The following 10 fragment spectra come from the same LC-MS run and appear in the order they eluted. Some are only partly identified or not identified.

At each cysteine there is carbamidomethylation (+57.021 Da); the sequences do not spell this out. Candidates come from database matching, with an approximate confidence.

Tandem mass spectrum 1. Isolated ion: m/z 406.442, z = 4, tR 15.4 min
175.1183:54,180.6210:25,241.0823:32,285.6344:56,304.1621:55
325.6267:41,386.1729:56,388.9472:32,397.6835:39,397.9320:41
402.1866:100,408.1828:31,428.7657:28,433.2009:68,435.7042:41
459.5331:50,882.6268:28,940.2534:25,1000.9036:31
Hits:
#1 TKHQEEVSNHEER: confident
Formula: C65H103N23O26 | Theoretical neutral mass: 1621.7445 Da | Intensity explained: 52% | Protein: Calcium uptake protein 1, mitochondrial (Micu1, A0A8C2QGM6)
Ion assignments: 402.1866 (prec-NH3^4), 433.2009 (y3), 386.1729 (y6^2), 285.6344 (y4^2), 304.1621 (y2), 175.1183 (y1), 435.7042 (y7^2)

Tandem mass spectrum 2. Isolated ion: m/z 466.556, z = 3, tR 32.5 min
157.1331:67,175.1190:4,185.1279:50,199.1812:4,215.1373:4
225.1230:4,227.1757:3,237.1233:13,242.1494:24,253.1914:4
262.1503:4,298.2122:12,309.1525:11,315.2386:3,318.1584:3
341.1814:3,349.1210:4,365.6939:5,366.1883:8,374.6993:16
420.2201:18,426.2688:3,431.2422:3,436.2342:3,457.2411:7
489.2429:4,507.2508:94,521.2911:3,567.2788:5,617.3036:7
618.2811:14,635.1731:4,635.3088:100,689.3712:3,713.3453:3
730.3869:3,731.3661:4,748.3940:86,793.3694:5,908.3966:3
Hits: unidentified
Several fragments fit a peptide of similar m/z: ALLQSSASR, 2+, precursor 466.76. Ions: 175.1190 (y1), 185.1279 (b2), 262.1503 (y2), 298.2122 (b3), 420.2201 (y4), 426.2688 (b4), 507.2508 (y5), 635.3088 (y6), 748.3940 (y7)

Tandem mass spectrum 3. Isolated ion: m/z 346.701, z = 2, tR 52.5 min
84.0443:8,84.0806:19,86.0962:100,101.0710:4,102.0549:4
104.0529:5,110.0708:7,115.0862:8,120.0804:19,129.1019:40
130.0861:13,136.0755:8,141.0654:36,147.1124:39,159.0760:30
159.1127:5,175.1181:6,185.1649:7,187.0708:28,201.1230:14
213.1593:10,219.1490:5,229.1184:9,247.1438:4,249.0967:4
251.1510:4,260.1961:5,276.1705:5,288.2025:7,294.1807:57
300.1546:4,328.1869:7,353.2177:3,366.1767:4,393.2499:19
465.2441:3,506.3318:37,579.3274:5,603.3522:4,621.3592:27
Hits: none found

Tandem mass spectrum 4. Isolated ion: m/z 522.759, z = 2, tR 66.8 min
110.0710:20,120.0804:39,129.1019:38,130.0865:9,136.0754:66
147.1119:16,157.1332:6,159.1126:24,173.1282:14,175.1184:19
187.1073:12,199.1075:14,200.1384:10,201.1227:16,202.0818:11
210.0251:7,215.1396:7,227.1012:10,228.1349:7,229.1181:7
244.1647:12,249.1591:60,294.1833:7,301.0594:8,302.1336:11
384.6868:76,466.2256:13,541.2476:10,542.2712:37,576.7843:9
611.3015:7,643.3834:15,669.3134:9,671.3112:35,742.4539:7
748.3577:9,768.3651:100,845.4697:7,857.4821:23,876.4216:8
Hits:
#1 YIPEGFYR: leaning
Ion assignments: 768.3651 (y6), 384.6868 (y6^2), 136.0754 (imm Y), 249.1591 (a2), 120.0804 (imm F), 542.2712 (y4), 671.3112 (y5), 175.1184 (y1), 199.1075 (internal-PE-CO), 227.1012 (internal-PE)

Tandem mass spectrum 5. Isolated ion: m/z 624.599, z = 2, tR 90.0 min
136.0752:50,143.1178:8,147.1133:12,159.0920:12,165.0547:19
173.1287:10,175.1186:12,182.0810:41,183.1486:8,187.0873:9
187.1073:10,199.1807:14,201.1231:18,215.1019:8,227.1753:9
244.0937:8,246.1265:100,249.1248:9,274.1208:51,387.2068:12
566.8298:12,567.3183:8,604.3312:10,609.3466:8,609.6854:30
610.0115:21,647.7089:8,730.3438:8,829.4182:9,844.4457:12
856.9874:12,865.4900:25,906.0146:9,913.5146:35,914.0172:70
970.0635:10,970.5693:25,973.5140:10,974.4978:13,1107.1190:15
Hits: no confident match

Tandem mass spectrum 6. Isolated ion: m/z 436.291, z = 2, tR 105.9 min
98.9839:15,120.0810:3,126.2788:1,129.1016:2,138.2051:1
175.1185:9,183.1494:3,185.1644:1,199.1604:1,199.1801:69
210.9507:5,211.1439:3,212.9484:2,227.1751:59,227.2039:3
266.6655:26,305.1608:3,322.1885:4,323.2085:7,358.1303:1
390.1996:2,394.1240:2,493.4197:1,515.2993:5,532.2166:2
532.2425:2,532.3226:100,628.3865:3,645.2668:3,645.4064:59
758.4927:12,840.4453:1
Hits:
#1 LLLPLFR: leaning
Ion assignments: 532.3226 (y4), 199.1801 (a2), 227.1751 (b2), 645.4064 (y5), 266.6655 (y4^2), 758.4927 (y6), 175.1185 (y1), 323.2085 (y5^2), 515.2993 (y4-NH3), 322.1885 (y2), 211.1439 (internal-LP), 305.1608 (y2-NH3), 183.1494 (internal-LP-CO), 628.3865 (y5-NH3), 120.0810 (imm F)

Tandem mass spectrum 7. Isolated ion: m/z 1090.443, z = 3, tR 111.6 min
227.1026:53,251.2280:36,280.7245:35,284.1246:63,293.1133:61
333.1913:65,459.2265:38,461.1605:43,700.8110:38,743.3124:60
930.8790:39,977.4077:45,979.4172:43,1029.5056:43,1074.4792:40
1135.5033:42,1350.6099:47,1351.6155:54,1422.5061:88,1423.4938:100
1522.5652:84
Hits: no confident match

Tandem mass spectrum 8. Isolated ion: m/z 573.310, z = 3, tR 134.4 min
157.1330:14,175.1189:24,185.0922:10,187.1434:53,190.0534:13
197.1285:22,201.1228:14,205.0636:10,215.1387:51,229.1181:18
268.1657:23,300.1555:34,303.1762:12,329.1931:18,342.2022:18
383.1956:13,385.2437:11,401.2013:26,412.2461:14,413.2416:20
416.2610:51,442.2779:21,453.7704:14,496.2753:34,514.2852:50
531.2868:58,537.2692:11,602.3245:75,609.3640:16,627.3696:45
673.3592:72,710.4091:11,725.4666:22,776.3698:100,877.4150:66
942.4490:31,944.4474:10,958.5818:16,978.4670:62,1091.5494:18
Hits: none found

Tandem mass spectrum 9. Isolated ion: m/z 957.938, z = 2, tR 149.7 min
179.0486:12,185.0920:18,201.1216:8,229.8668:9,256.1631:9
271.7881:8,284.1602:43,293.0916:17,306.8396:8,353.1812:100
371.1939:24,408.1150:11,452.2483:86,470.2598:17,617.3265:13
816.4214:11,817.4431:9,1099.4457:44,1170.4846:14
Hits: none found

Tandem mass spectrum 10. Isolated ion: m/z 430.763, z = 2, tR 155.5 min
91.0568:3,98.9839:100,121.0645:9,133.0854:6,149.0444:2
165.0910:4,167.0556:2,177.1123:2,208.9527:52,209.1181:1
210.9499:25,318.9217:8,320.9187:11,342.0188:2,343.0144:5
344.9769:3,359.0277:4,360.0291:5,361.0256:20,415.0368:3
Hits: unidentified

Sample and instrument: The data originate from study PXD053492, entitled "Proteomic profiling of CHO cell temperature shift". Species: Cricetulus griseus. Recorded for this sample: strain: CHO-K1 (monoclonal antibody producing); material: cells; medium: SFM-II; treatment: temperature shift to 31 °C. Enzyme: trypsin. Fragmentation was carried out by HCD, with Orbitrap Eclipse as the instrument.